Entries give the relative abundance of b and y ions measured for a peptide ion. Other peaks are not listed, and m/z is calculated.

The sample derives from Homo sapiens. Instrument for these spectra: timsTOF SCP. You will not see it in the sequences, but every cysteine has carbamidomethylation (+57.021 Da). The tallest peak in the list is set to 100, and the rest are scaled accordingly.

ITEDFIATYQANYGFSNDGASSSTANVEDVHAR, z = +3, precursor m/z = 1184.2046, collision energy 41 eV
383.215:77.9% (y3+)
482.283:75.2% (y4+)
556.278:78.8% (y10++)
597.310:96.5% (y5+)
599.794:88.5% (y11++)
606.277:96.5% (b5+)
643.310:100.0% (y12++)
719.361:43.4% (b6+)
726.353:93.8% (y6+)
750.856:75.2% (y15++)
790.398:53.1% (b7+)
891.446:42.5% (b8+)
1010.951:77.0% (y20++)
1185.023:86.7% (y23++)
1198.581:77.0% (y11+)
1249.052:83.2% (y24++)
1253.605:35.4% (b11+)

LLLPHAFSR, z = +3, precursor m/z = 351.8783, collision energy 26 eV
262.151:46.4% (y2+)
309.161:94.7% (y5++)
357.688:76.2% (y6++)
409.219:90.7% (y3+)
480.257:100.0% (y4+)
617.315:70.8% (y5+)
714.368:74.9% (y6+)

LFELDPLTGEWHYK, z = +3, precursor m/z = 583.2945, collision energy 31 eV
261.160:30.6% (b2+)
310.176:52.0% (y2+)
390.202:60.7% (b3+)
447.235:69.4% (y3+)
503.286:60.7% (b4+)
517.259:100.0% (y8++)
565.785:69.9% (y9++)
618.313:35.3% (b5+)
623.299:37.0% (y10++)
633.314:45.1% (y4+)
679.841:64.7% (y11++)
715.366:53.2% (b6+)
762.357:54.3% (y5+)
817.896:44.5% (y13++)
819.378:63.6% (y6+)
828.450:50.3% (b7+)
920.426:28.9% (y7+)
1033.510:18.5% (y8+)
1130.563:37.0% (y9+)
1358.674:46.8% (y11+)

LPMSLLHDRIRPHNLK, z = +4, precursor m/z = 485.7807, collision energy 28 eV
517.323:64.7% (y8++)
608.352:61.0% (y5+)
699.907:100.0% (y11++)
792.444:97.8% (b7+)
799.966:94.9% (y13++)
865.486:35.3% (y14++)

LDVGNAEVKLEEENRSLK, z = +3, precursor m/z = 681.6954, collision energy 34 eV
229.118:39.9% (b2+)
438.233:49.3% (y7++)
617.373:40.4% (y5+)
623.344:38.4% (y10++)
737.399:45.3% (y12++)
772.918:51.2% (y13++)
829.939:41.9% (y14++)
858.450:100.0% (y15++)
875.458:55.2% (y7+)
907.984:34.5% (y16++)
965.497:54.2% (y17++)

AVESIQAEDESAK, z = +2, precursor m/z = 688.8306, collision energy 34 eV
305.182:92.6% (y3+)
387.187:100.0% (b4+)
549.251:33.8% (y5+)
749.331:55.9% (y7+)
877.390:80.9% (y8+)
1206.548:61.8% (y11+)

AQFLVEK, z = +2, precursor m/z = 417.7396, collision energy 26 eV
276.155:67.5% (y2+)
347.171:87.3% (b3+)
375.224:100.0% (y3+)
488.308:65.9% (y4+)
635.376:71.4% (y5+)
688.366:27.8% (b6+)
763.435:44.4% (y6+)

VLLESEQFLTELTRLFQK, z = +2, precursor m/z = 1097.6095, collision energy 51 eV
422.240:100.0% (y3+)
691.425:63.9% (y5+)
799.420:46.2% (b7+)
905.557:79.7% (y7+)
946.488:26.0% (b8+)
1135.647:29.1% (y9+)

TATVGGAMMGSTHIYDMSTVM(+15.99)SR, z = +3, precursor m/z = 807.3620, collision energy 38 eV
274.140:58.4% (b3+)
348.671:83.9% (y6++)
373.208:65.8% (b4+)
430.230:53.7% (b5+)
558.288:46.3% (b7+)
609.302:52.3% (y5+)
800.858:59.1% (y14++)
931.899:49.0% (y16++)
967.417:57.0% (y17++)
1024.439:100.0% (y19++)
1073.973:55.0% (y20++)
1105.465:33.5% (y9+)

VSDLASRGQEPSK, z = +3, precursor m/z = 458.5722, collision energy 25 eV
302.135:26.6% (b3+)
331.198:65.2% (y3+)
415.219:42.2% (b4+)
460.240:41.4% (y4+)
480.249:41.0% (y9++)
536.791:34.0% (y10++)
594.304:100.0% (y11++)
637.820:99.2% (y12++)
645.320:4.5% (y6+)
801.421:26.6% (y7+)
888.453:45.1% (y8+)
959.490:17.6% (y9+)

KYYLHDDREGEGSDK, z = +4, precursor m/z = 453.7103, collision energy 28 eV
262.140:23.8% (y2+)
349.172:26.3% (y3+)
406.193:19.4% (y4+)
439.204:15.2% (y8++)
455.229:43.0% (b3+)
496.718:20.1% (y9++)
535.236:21.6% (y5+)
554.231:100.0% (y10++)
568.313:21.4% (b4+)
592.257:14.5% (y6+)
610.788:9.8% (b9++)
622.761:54.3% (y11++)
639.299:20.9% (b10++)
679.303:60.7% (y12++)
721.300:20.4% (y7+)
760.834:52.8% (y13++)
842.366:20.4% (y14++)
877.401:15.0% (y8+)
992.428:6.9% (y9+)
1107.455:8.6% (y10+)
1244.514:4.4% (y11+)
1277.591:8.4% (b10+)